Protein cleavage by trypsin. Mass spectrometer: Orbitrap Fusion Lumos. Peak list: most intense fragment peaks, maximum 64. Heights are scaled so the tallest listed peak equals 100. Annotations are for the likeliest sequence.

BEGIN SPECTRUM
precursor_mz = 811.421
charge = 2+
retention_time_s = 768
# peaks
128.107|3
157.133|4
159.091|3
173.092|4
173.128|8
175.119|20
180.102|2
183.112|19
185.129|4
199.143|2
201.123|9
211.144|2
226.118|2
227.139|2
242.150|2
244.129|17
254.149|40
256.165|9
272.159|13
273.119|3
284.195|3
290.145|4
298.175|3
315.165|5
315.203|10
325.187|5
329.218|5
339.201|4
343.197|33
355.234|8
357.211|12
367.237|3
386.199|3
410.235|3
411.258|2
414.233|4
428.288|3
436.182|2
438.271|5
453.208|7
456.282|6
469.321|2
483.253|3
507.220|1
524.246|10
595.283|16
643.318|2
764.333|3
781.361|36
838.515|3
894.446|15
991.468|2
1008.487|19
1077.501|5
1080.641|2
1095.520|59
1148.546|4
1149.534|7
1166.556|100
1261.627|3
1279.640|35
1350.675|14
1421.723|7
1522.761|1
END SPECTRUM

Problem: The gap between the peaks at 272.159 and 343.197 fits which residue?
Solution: The residue mass of alanine (A) is 71.037, which matches the gap of 71.038.

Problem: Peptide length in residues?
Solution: 15 amino acid residues.

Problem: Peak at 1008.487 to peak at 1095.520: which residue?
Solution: With a residue mass of 87.032, serine (S) matches the gap of 87.033.

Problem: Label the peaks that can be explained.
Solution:
y10	1166.556
y9	1095.520
b3-H2O	254.149
y6	781.361
y11	1279.640
b4	343.197
y1	175.119
y8	1008.487
b2-H2O	183.112
internal TAA	244.129
y5	595.283
y7	894.446
y12	1350.675
b3	272.159
internal TAAI	357.211
a4	315.203
y4	524.246
internal AAI	256.165
b2	201.123
a2	173.128
y10-NH3	1149.534
y13	1421.723
y3	453.208
b5	456.282
b5-H2O	438.271
b4-H2O	325.187
internal SNI	315.165
y9-H2O	1077.501
internal TA	173.092
internal AI	185.129
y2	290.145
internal AI-CO	157.133
y10-H2O	1148.546
y2-NH3	273.119
y6-NH3	764.333
y11-H2O	1261.627
a5	428.288
imm(W)	159.091
y3-NH3	436.182
internal TAA-H2O	226.118
y8-NH3	991.468
y4-NH3	507.220
y14	1522.761

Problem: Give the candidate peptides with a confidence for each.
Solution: VTAAIASNIWAAYDR
How sure: confident